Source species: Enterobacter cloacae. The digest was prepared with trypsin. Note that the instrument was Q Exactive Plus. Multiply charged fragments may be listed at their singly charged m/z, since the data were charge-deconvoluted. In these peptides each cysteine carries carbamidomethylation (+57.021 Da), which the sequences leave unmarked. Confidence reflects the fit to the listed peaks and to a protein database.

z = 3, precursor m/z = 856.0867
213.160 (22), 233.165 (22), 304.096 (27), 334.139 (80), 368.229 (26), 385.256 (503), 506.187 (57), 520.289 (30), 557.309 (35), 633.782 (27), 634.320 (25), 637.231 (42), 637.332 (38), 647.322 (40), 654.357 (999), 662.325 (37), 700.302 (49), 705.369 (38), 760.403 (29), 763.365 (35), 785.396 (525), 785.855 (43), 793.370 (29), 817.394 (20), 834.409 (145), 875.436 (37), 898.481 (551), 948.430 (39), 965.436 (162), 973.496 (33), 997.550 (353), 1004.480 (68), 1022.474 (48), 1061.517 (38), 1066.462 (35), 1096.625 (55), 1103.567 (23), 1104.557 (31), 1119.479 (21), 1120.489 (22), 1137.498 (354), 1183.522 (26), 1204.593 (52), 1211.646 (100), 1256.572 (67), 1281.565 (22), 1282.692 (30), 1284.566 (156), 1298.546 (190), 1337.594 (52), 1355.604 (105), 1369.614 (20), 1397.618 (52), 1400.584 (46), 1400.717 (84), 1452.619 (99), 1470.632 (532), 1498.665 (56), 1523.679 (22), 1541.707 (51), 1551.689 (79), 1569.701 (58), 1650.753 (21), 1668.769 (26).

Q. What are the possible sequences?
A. ATPHINAEMGDFADVVLMPGDPLR (almost certain, 99%)

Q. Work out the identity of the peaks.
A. y3+ (385.256) | y5+ (557.309) | y6+ (654.357) | y7+ (785.396) | y8+ (898.481) | y9+ (997.550) | y10+ (1096.625) | y11+ (1211.646) | y12+ (1282.692) | b5+ (520.289) | b7+ (705.369) | b8+ (834.409) | b10+ (1022.474) | b11+ (1137.498) | b12+ (1284.566) | b13+ (1355.604) | b14+ (1470.632) | b15+ (1569.701) | b16+ (1668.769) | y3-NH3+ (368.229) | y6-NH3+ (637.332) | b9-NH3+ (948.430) | b11-H2O+ (1119.479) | b12-H2O++ (633.782) | b13-H2O+ (1337.594) | b14-H2O+ (1452.619) | b15-H2O+ (1551.689) | b16-H2O+ (1650.753) | a12+ (1256.572) | a15+ (1541.707) | int. VL (213.160) | int. MGD (304.096) | int. DFA (334.139) | int. PHINAE (662.325) | b11-H2O+ isotope (1120.489)

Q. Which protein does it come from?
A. Purine nucleoside phosphorylase DeoD-type (deoD, A0A144DXX3), residues 2 to 25 (other genes whose proteins hold it: 1).